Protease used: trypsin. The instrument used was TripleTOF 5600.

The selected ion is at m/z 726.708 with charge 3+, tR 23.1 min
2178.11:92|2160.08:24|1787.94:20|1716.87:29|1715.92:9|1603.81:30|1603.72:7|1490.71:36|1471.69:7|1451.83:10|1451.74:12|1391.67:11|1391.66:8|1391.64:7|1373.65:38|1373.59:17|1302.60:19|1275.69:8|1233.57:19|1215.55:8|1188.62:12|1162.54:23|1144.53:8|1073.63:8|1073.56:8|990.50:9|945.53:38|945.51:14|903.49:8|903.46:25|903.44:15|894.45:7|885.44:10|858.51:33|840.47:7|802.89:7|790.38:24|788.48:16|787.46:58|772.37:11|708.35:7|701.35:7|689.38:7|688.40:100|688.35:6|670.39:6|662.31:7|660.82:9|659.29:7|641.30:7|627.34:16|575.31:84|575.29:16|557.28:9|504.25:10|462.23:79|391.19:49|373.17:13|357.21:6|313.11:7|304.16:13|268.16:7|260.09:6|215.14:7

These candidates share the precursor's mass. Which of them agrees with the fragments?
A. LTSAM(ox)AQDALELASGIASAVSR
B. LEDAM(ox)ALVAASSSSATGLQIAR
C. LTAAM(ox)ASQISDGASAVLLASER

C
b and y ions that find a matching peak: 2 for A, 0 for B and 24 for C.

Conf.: 0.99
Peak labels: 304.16 = y2+ +ER; 391.19 = y3+ +S; 462.23 = y4+ +A; 575.31 = y5+ +L; 688.40 = y6+ +L; 787.46 = y7+ +V; 858.51 = y8+ +A; 945.53 = y9+ +S; 1188.62 = y12+ +DGA; 215.14 = b2+ +LT; 357.21 = b4+ +AA; 504.25 = b5+ +M(ox); 575.29 = b6+ +A; 662.31 = b7+ +S; 790.38 = b8+ +Q; 903.46 = b9+ +I; 990.50 = b10+ +S; 1162.54 = b12+ +DG; 1233.57 = b13+ +A; 1391.64 = b15+ +SA; 1490.71 = b16+ +V; 1603.81 = b17+ +L; 1716.87 = b18+ +L; 1787.94 = b19+ +A; 670.39 = y6-H2O+; 268.16 = b3-H2O+; 557.28 = b6-H2O+; 772.37 = b8-H2O+; 885.44 = b9-H2O+; 1144.53 = b12-H2O+; 1215.55 = b13-H2O+; 1302.60 = b14-H2O+; 1373.65 = b15-H2O+; 2178.11 = prec+; 260.09 = internal-SDG